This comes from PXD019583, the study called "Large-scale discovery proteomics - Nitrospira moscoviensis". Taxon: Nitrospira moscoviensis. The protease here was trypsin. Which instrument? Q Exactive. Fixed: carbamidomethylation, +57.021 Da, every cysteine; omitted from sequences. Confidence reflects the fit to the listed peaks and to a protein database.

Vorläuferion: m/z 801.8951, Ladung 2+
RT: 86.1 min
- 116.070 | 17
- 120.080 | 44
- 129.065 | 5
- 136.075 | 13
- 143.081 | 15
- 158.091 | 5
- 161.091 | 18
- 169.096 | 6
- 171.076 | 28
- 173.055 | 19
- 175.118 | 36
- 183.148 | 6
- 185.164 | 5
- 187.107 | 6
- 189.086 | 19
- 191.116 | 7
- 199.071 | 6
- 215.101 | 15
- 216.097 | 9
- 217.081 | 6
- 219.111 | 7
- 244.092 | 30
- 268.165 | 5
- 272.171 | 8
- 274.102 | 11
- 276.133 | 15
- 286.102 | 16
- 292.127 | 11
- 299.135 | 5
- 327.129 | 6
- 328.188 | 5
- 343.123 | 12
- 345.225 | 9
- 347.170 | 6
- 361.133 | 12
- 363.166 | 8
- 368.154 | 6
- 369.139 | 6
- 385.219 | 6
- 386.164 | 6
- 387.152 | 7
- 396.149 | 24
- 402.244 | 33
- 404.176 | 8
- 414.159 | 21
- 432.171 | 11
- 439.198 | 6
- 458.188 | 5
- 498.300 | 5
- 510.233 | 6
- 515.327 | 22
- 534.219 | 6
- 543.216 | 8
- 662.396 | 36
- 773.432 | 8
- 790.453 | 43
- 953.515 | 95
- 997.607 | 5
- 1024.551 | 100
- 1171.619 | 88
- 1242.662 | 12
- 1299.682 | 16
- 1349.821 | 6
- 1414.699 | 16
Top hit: STDGAFAYQFLGGIR
Assignment confidence: 99%
Other contenders: none in contention
Formula: C73H107N19O22
Explained intensity: 82%
Cleavages seen: 12 of 14
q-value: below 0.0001
From protein: Outer membrane protein beta-barrel domain-containing protein (NITMOv2_4554, A0A0K2GJ06)
Species: Nitrospira moscoviensis
Observed mass: 1601.776 Da
Stretches of unproven order: S1-T2, G13-I14
Fragment matches: y9 at 1024.551, y8 at 953.515, y10 at 1171.619, immonium F at 120.080, y7 at 790.453, y1 at 175.118, y6 at 662.396, y4 at 402.244, int. DGA at 244.092, b2-H2O at 171.076, y5 at 515.327, b5-H2O at 414.159, int. DG at 173.055, b2 at 189.086, a2 at 161.091, y12 at 1299.682, y13 at 1414.699, b3-H2O at 286.102, int. QF at 276.133, immonium Y at 136.075, b4-H2O at 343.123, b4 at 361.133, y11 at 1242.662, b5 at 432.171, int. YQ at 292.127, int. TDG at 274.102, y3 at 345.225, y7-NH3 at 773.432, int. AYQ at 363.166, a5 at 404.176, int. AF at 219.111, int. AF-CO at 191.116, int. FAYQ at 510.233, int. YQF at 439.198, int. TD-H2O at 199.071, y4-NH3 at 385.219, int. TD at 217.081, int. GAFA at 347.170, y1-NH3 at 158.091, y5-NH3 at 498.300, int. GA at 129.065